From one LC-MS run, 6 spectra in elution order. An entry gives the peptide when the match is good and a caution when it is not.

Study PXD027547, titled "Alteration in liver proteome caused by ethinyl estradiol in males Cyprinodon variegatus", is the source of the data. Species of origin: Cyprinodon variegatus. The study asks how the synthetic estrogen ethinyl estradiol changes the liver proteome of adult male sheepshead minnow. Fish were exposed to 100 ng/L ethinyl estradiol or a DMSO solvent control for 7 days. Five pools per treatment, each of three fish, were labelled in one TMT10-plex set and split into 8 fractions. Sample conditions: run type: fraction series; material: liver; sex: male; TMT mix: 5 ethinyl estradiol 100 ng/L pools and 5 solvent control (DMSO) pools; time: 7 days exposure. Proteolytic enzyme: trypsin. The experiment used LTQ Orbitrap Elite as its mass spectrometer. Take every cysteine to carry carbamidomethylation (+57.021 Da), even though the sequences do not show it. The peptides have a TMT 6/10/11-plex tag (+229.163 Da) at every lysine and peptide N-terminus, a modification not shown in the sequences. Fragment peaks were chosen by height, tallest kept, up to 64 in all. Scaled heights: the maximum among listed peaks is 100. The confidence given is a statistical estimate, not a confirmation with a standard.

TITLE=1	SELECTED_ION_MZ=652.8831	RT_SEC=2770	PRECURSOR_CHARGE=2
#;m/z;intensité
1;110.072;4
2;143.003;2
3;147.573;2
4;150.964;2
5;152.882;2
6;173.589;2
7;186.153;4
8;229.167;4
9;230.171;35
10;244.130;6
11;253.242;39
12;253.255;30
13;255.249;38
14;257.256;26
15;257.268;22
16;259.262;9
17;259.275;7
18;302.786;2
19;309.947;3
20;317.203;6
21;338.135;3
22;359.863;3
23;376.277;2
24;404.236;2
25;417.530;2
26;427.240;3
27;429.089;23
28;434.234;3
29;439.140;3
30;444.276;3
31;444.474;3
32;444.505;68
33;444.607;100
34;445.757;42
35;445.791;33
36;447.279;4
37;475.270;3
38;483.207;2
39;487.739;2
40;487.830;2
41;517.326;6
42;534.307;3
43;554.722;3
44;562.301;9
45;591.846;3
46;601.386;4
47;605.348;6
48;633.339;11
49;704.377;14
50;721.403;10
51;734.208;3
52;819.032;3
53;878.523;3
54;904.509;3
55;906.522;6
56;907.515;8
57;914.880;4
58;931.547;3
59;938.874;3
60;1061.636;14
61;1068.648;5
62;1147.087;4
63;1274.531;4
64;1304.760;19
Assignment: SSASAAKPQ
Est. probability: 80%
Peak annotations: 230.17 cleaved tag; 244.13 y2; 317.20 b1; 404.24 b2; 447.28 a3; 475.27 b3; 534.31 a4; 562.30 b4; 601.39 y3; 605.35 a5; 633.34 b5; 704.38 b6; 1061.64 b7; 1304.76 p

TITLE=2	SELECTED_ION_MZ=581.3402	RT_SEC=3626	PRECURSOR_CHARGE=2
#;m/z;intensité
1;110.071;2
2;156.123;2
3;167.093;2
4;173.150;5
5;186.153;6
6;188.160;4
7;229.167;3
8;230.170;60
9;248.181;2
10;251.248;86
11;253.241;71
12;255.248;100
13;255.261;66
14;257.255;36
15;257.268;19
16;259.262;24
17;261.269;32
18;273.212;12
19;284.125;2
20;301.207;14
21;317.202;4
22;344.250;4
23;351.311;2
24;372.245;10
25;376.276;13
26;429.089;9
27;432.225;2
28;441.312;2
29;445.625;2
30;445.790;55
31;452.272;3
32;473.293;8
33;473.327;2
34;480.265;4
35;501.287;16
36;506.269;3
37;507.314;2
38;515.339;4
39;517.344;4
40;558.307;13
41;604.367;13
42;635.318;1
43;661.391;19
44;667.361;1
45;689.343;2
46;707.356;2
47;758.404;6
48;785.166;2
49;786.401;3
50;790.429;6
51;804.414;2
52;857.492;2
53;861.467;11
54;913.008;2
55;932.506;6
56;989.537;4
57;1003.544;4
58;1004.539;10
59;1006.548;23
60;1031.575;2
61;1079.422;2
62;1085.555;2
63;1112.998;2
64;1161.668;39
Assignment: AAEGPMK
Est. probability: 99%
Peak annotations: 230.17 cleaved tag; 273.21 a1; 301.21 b1; 344.25 a2; 372.25 b2; 376.28 y1; 473.29 a3; 501.29 b3; 507.31 y2; 558.31 b4; 604.37 y3; 661.39 y4; 758.40 a6; 786.40 b6; 790.43 y5; 861.47 y6; 1161.67 p

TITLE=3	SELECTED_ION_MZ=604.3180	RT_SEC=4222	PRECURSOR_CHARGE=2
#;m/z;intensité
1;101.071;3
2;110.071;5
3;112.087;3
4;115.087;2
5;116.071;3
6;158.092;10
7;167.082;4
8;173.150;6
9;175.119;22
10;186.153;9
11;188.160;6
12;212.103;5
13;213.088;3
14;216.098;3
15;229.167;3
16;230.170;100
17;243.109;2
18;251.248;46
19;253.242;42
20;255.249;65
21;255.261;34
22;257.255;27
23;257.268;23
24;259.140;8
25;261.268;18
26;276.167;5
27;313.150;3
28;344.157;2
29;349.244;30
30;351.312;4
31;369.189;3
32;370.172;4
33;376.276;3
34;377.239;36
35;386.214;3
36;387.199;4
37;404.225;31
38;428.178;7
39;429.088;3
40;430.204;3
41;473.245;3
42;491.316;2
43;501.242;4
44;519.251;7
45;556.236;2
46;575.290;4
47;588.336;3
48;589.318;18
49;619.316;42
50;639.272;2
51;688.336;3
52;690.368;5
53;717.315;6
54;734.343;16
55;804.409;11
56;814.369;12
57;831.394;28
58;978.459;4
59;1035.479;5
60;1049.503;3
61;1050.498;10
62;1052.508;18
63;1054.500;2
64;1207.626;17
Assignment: FPN(+0.98)TNQTR
Est. probability: 98%
Peak annotations: 101.07 immonium Q; 112.09 immonium R-NH3; 158.09 y1-NH3; 175.12 y1; 230.17 cleaved tag; 259.14 y2-NH3; 276.17 y2; 344.16 TNQ internal; 349.24 a1; 377.24 b1; 386.21 y3-H2O; 387.20 y3-NH3; 404.23 y3; 428.18 PN(+0.98)TN internal; 501.24 y4-NH3; 556.24 PN(+0.98)TNQ internal; 589.32 b3; 619.32 y5; 690.37 b4; 717.32 y6-NH3; 734.34 y6; 804.41 b5; 814.37 y7-NH3; 831.39 y7; 1207.63 p

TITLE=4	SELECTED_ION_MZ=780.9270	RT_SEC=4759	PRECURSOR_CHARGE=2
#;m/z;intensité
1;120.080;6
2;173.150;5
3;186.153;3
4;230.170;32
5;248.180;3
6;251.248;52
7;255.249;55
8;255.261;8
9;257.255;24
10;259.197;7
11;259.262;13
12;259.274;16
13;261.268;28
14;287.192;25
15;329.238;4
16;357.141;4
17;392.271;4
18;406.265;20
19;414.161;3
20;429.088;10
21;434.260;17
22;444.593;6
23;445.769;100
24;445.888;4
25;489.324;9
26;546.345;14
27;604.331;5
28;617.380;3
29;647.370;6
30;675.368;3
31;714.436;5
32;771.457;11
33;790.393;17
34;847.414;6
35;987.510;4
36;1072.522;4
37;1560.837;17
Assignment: GFP(+15.99)GADGPAGP(+15.99)K
Est. probability: 75%
Peak annotations: 120.08 immonium F; 230.17 cleaved tag; 259.20 a1; 287.19 b1; 357.14 P(+15.99)GAD internal; 406.27 a2; 414.16 P(+15.99)GADG internal; 434.26 b2; 489.32 y2; 546.35 y3; 604.33 b4; 617.38 y4; 647.37 a5; 675.37 b5; 714.44 y5; 771.46 y6; 790.39 b6; 847.41 b7; 1072.52 b10; 1560.84 p

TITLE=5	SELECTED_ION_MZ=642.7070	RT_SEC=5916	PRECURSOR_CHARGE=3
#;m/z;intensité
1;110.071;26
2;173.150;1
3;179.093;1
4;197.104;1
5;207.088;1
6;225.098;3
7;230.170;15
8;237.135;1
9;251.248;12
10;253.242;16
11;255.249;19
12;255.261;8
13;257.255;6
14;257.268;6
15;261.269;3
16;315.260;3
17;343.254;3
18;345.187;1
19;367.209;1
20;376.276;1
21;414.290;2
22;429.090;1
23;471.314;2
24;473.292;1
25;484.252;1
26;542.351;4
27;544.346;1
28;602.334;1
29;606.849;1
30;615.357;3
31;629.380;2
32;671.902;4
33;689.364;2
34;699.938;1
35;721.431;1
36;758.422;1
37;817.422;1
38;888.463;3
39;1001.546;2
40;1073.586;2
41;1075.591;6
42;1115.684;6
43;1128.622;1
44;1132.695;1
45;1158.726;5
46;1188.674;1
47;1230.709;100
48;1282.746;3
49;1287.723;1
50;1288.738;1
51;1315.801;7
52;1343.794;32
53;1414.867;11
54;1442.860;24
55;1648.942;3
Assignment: IAGASEKDIVHSGLA
Est. probability: 99%
Peak annotations: 110.07 immonium H; 197.10 HS-CO internal; 207.09 HS-H2O internal; 225.10 HS internal; 230.17 cleaved tag; 237.14 VH internal; 315.26 a1; 343.25 b1; 414.29 b2; 471.31 b3; 473.29 KD internal; 484.25 y5; 542.35 b4; 602.33 EKD internal; 606.85 b8-H2O 2+; 629.38 b5; 689.36 SEKD internal; 758.42 b6; 1115.68 b7; 1230.71 b8; 1315.80 a9; 1343.79 b9; 1414.87 a10; 1442.86 b10; 1648.94 b12-H2O

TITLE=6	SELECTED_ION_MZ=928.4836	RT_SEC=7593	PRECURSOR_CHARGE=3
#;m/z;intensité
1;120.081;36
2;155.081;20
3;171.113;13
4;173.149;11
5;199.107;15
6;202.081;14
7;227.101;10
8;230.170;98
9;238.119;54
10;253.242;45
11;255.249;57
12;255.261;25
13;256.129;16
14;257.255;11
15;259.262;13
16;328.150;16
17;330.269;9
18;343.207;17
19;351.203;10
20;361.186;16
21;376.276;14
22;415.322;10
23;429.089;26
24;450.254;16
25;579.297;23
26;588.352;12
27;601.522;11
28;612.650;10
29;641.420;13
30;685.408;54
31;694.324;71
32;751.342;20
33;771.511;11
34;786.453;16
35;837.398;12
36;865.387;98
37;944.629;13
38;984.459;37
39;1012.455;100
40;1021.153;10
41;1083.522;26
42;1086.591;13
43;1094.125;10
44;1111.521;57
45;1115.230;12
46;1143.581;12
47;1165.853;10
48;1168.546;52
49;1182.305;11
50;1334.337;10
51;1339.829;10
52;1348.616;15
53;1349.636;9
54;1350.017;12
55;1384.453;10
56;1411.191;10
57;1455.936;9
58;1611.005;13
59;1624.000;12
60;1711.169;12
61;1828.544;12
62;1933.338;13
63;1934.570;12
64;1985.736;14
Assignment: GYEN(+0.98)GNFVGPTILSNVRPDM(+15.99)K
Est. probability: 50%
Close rivals: GYEN(+0.98)GNFVGPTILSNVRP(+15.99)DMK, 20%; GYEN(+0.98)GNFVGP(+15.99)TILSNVRPDMK, 10%
Localization is not certain.
Peak annotations for the first candidate: 120.08 immonium F; 230.17 cleaved tag; 238.12 GPT-H2O internal; 256.13 GPT internal; 361.19 NFV internal; 376.28 y1; 450.25 b2; 579.30 b3; 694.32 b4; 751.34 b5; 837.40 a6; 865.39 b6; 984.46 a7; 1012.46 b7; 1083.52 a8; 1086.59 y7-H2O; 1111.52 b8; 1168.55 b9